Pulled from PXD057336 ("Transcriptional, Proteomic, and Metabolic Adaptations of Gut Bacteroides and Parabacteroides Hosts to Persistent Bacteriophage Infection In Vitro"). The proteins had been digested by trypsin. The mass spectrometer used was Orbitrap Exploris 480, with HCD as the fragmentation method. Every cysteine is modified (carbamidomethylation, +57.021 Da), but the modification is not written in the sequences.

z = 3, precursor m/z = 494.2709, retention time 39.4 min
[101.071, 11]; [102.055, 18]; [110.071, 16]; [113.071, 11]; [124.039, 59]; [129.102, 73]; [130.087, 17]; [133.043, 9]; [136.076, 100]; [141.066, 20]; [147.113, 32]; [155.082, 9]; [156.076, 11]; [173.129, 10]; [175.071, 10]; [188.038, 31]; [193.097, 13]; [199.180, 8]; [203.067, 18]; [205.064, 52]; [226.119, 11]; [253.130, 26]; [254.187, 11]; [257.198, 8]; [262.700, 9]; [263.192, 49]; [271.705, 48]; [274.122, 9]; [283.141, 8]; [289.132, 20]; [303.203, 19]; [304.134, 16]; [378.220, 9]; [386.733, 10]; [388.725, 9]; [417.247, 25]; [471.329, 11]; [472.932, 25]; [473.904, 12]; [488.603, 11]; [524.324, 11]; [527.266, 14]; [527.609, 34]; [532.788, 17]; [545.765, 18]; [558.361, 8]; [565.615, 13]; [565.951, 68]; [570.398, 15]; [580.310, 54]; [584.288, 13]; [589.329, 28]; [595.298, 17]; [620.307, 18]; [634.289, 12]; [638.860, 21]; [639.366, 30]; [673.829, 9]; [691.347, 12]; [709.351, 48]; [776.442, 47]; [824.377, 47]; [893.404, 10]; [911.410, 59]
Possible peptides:
  KKLTVSDEYNGVK (confidence 99%)
Mods: none; Elemental formula: C65H109N17O22; Theoretical neutral mass: 1479.7933 Da; Share of listed intensity explained: 39%; Precursor neutral mass: 1479.791 Da
Fragment assignments:
- E immonium, 102.055
- b2++, 129.102
- y1-NH3, 130.087
- Y immonium, 136.076
- y1, 147.113
- b2, 257.198
- y3, 303.203
- b7-NH3++, 378.220
- b7++, 386.733
- y4, 417.247
- b4, 471.329
- b9++, 532.788
- b5, 570.398
- y5, 580.310
- y6-H2O, 691.347
- y6, 709.351
- y7, 824.377
- y8-H2O, 893.404
- y8, 911.410